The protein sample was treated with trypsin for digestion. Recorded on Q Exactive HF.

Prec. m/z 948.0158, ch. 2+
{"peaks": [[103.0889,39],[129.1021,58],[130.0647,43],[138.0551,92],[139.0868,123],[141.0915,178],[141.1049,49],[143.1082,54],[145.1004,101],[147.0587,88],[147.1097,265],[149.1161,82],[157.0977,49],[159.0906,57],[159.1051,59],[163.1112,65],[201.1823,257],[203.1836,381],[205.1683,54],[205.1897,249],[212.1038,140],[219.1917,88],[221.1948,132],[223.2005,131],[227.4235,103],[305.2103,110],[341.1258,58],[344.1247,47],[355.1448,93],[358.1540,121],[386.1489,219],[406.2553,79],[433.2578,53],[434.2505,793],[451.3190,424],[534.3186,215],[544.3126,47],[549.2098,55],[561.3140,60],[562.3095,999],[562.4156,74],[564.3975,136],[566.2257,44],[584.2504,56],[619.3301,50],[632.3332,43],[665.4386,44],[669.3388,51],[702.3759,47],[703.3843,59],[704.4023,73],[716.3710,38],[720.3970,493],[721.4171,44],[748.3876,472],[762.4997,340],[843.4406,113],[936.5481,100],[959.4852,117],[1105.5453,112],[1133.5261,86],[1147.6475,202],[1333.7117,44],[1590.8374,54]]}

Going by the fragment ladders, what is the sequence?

Charge 2+ and m/z 948.0158 put the neutral mass of the precursor at 1894.017 Da.

y fragments, read from the C-terminus, starting with one water and one proton (19.018):
y1 451.3190: +432.3012 = K(+304.21)
y2 564.3975: +113.0785 = L/I
y3 665.4386: +101.0411 = T
y4 762.4997: +97.0611 = P
y? 936.5481: +174.0484 = tentatively S + S
y? 1147.6475: +211.0994 = a gap that may be N + P (this step gives no order)
y? 1333.7117: +186.0642 = W
Step from the final y ion to the whole peptide (MH+): 561.31 = a gap that may be A + W, or E + Q, after taking off the terminal +304.21 (this step gives no order)

b fragments, read from the N-terminus, starting with one proton (1.007):
b1 434.2505: +433.2432 = E with the terminal +304.21
b2 562.3095: +128.0590 = Q
b3 748.3876: +186.0781 = W
b5 959.4852: +211.0976 = a gap that may be N + P (this step gives no order)
b? 1133.5261: +174.0409 = an unread stretch

Sequence with mass gaps: [iTRAQ8plex]-EQW<211.0976><174.0409>PTLK[iTRAQ8plex]. Mass does not tell L from I, so L stands for either.

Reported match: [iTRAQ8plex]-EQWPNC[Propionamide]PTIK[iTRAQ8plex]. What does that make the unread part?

PN weighs 211.096, for the gap of 211.0976.
C[Propionamide] weighs 174.046, for the gap of 174.0409.
The whole peptide comes to 1894.023 Da, against 1894.017 measured.

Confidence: strong
Labelled peaks:
ion	m/z
y1	451.3190
y2	564.3975
y3	665.4386
y4	762.4997
y5	936.5481
y7	1147.6475
y8	1333.7117
b1	434.2505
b2	562.3095
b3	748.3876
b5	959.4852
b6	1133.5261
a1	406.2553
a2	534.3186
a3	720.3970
int(PNC[Propionamide])	386.1489
W immonium	159.0906
tag ion	305.2103